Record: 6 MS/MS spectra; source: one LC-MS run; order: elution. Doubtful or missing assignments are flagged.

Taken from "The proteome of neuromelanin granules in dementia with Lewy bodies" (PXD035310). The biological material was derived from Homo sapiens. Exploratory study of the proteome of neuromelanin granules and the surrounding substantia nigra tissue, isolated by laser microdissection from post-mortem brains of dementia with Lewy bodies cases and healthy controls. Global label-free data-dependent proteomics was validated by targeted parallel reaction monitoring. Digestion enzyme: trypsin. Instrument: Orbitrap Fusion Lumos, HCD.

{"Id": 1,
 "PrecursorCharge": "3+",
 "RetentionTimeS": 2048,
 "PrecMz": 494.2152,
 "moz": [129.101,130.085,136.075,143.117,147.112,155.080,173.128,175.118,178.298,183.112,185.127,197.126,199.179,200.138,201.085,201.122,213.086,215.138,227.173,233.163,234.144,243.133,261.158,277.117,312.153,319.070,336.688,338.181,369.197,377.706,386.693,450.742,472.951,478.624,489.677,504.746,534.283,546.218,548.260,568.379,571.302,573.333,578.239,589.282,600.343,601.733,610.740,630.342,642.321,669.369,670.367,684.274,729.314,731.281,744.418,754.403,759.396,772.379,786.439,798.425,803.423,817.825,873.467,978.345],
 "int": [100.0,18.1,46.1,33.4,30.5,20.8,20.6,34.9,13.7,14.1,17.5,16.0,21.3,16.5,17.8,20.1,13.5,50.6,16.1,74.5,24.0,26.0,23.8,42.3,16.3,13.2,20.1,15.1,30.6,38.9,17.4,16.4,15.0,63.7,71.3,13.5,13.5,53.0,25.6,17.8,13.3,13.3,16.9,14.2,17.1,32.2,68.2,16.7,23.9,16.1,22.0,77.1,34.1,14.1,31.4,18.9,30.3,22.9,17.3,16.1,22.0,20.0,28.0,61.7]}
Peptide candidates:
1) IFEISC[Carbamidomethyl]C[Carbamidomethyl]SDH[Carbamidomethyl]R: 0.75
Observed mass: 1479.624 Da
Marked peaks:
y1	175.118
y2	369.197
y5	731.281
y7	978.345
y7²⁺	489.677
y8²⁺	546.218
y9²⁺	610.740
y10²⁺	684.274
b2	261.158
y9-H2O²⁺	601.733
a2	233.163

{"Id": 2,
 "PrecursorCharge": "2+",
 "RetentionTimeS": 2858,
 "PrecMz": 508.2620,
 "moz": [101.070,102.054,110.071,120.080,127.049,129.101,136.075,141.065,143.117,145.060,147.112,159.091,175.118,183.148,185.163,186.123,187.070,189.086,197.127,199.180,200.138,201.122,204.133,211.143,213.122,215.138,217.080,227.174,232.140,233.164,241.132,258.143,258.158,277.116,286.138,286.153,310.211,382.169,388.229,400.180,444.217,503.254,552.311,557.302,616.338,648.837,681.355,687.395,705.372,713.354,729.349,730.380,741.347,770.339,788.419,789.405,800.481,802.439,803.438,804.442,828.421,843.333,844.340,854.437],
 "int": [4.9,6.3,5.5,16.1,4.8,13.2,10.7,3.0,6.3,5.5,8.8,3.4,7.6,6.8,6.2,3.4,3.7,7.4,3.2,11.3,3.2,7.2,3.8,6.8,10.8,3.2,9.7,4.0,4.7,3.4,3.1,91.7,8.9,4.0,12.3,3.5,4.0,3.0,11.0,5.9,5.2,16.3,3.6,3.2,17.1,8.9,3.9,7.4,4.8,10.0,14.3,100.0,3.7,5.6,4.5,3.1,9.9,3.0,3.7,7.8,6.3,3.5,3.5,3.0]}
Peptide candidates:
1) [Carbamidomethyl]-DINLDVNR: 0.50
2) D[Carbamidomethyl]INLDVNR: 0.15
Observed mass: 1014.509 Da
Marked peaks, assuming the first:
y1	175.118
y3	388.229
y4	503.254
y5	616.338
y6	730.380
b2	286.138
b3	400.180
y6-NH3	713.354
b3-H2O	382.169
a1	145.060
a2	258.143

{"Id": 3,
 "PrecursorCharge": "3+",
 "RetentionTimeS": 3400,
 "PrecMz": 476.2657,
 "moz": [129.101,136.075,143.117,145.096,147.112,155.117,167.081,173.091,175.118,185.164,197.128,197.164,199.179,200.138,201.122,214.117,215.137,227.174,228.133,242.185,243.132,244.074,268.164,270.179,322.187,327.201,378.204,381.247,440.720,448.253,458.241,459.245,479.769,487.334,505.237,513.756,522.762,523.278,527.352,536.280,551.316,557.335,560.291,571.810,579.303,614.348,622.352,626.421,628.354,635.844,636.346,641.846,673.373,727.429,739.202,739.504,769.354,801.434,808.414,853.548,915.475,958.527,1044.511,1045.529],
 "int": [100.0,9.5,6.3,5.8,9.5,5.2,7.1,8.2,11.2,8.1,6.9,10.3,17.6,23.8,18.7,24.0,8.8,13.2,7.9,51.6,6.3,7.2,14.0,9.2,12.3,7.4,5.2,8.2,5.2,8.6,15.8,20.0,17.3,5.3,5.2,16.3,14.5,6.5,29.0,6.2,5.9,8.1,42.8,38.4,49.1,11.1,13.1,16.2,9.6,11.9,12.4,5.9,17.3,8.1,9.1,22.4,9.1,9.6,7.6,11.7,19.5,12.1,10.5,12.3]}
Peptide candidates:
1) [Carbamidomethyl]-VLLENQITHFR: 0.85
Species: Homo sapiens | Observed mass: 1425.775 Da
Marked peaks:
y1	175.118
y2	322.187
y3	459.245
y4	560.291
y5	673.373
y6	801.434
y7	915.475
y7²⁺	458.241
y8	1044.511
y8²⁺	522.762
y9²⁺	579.303
y10²⁺	635.844
b2	270.179
y8-H2O²⁺	513.756
a1	129.101
a2	242.185
internal IT-H2O	197.128
internal LL-CO	199.179
internal IT	215.137
internal LL	227.174
internal LE	243.132
y10²⁺ iso1	636.346

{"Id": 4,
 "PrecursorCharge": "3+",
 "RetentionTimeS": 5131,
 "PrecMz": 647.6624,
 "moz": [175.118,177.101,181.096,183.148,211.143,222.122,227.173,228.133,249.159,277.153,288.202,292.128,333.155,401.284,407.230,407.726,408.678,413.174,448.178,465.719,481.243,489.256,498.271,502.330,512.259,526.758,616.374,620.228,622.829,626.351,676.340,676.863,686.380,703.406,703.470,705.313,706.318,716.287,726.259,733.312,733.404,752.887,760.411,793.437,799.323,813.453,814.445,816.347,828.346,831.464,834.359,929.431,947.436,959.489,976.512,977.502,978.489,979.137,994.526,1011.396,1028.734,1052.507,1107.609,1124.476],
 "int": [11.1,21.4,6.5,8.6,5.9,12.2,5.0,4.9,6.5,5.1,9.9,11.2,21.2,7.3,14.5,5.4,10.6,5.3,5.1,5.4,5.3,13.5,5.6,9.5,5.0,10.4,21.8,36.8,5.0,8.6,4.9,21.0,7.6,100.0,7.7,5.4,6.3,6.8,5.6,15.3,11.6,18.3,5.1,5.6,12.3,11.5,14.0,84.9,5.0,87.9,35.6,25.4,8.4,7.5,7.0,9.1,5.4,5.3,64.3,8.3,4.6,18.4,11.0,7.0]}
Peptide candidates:
1) [Carbamidomethyl]-FQDGDLTLYQSNTILR: 0.70
Observed mass: 1939.965 Da
Marked peaks:
y1	175.118
y2	288.202
y3	401.284
y4	502.330
y5	616.374
y6	703.406
y7	831.464
y8	994.526
y9	1107.609
b2	333.155
b3	448.178
b5	620.228
b6	733.312
b7	834.359
b8	947.436
y6-NH3	686.380
y7-H2O	813.453
y7-NH3	814.445
y7-H2O²⁺	407.230
y7-NH3²⁺	407.726
y8-H2O	976.512
y8-NH3	977.502
y8-NH3²⁺	489.256
b6-NH3	716.287
b7-H2O	816.347
b8-H2O	929.431
a1	177.101
a6	705.313
internal IL	227.173
internal LY-CO	249.159
internal LY	277.153
internal YQ	292.128

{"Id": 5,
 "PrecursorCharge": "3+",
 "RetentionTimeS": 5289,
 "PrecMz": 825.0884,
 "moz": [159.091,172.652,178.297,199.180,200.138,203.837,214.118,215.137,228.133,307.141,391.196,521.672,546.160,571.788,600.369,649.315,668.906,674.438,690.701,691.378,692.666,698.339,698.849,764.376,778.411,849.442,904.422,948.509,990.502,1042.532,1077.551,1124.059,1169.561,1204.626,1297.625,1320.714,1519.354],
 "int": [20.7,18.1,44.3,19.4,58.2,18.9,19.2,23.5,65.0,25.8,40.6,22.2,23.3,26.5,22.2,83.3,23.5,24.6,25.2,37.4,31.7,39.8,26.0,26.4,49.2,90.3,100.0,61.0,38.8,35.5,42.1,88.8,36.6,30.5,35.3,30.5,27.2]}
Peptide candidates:
1) K[Formyl]AYWQVHLDQVEVASGLTLC[Carbamidomethyl]K: 0.85
Species: Homo sapiens | Observed mass: 2472.243 Da
Marked peaks:
y2	307.141
y6	691.378
y7	778.411
y8	849.442
y9	948.509
y10	1077.551
b2	228.133
b3	391.196
b9	1169.561
b10	1297.625
b10²⁺	649.315
b11²⁺	698.849
a2	200.138
internal LT	215.137
imm W	159.091

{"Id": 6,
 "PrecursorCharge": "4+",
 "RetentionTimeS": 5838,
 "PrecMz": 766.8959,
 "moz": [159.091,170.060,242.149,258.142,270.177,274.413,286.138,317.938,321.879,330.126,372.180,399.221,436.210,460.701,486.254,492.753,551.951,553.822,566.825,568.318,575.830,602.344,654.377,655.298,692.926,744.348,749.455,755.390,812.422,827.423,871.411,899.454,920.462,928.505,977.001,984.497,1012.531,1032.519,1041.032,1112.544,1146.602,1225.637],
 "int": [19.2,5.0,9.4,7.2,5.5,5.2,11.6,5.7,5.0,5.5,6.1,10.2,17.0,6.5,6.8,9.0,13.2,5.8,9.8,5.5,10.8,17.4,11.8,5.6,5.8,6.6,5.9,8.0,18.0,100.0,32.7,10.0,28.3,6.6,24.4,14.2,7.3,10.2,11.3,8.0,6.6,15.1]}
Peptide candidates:
1) [Carbamidomethyl]-VELSEQQLQLWPSDVDKLSPTDNLPR: 0.35
Observed mass: 3063.554 Da
Marked peaks:
y7	812.422
y8	899.454
y9	1012.531
y15²⁺	827.423
y15³⁺	551.951
y16²⁺	920.462
y17²⁺	977.001
y18²⁺	1041.032
b2	286.138
b3	399.221
b4	486.254
b7	871.411
b8	984.497
b9	1112.544
b10	1225.637
y18-NH3²⁺	1032.519
a2	258.142
internal QL	242.149
internal DVD	330.126
imm W	159.091